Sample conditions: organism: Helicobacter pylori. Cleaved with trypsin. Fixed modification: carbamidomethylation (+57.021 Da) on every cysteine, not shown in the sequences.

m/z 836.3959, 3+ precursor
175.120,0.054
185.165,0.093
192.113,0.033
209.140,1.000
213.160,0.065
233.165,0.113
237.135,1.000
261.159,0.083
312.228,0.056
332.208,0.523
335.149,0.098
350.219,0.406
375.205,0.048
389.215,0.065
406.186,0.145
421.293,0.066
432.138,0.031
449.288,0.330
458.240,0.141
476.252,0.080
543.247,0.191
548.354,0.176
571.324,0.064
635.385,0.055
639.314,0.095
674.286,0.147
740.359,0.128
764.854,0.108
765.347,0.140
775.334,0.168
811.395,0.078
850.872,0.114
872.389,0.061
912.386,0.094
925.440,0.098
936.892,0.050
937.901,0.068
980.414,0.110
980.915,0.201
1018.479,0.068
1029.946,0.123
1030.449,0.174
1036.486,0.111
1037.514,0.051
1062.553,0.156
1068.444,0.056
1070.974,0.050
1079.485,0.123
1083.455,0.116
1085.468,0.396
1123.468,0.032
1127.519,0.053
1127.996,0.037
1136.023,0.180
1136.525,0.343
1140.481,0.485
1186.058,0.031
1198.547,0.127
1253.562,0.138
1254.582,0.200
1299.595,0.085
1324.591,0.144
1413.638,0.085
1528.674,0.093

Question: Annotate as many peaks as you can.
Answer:
175.120	y1
335.149	y2
406.186	y3
543.247	y4
674.286	y5
775.334	y6
912.386	y7
1083.455	y9
1140.481	y10
1253.562	y11
1324.591	y12
1528.674	y14
764.854	y14²⁺
850.872	y16²⁺
936.892	y18²⁺
980.414	y19²⁺
1029.946	y20²⁺
1079.485	y21²⁺
1136.023	y22²⁺
237.135	b2
350.219	b3
449.288	b4
548.354	b5
635.385	b6
1123.468	y10-NH3
1070.974	y21-NH3²⁺
1127.519	y22-NH3²⁺
332.208	b3-H2O
1018.479	b11-H2O
209.140	a2
421.293	a4
185.165	VI-CO internal
213.160	VI internal
312.228	VIV internal
389.215	GFAI internal
980.915	y19²⁺ M+1
1030.449	y20²⁺ M+1
1136.525	y22²⁺ M+1

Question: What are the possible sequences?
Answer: HVIVVSGDGDGFAIGGNHTMHACR
How sure: confident

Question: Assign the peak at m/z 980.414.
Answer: Ion: y19²⁺. m/z: 980.414. Corresponds to the last 19 residues (SGDGDGFAIGGNHTMHACR), charge 2+.

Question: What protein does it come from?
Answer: OorB subunit of 2-oxoglutarate:acceptor oxidoreductase (oorB, O68229, Helicobacter pylori), residues 88 to 111 (not unique: other genes encoding it, 12).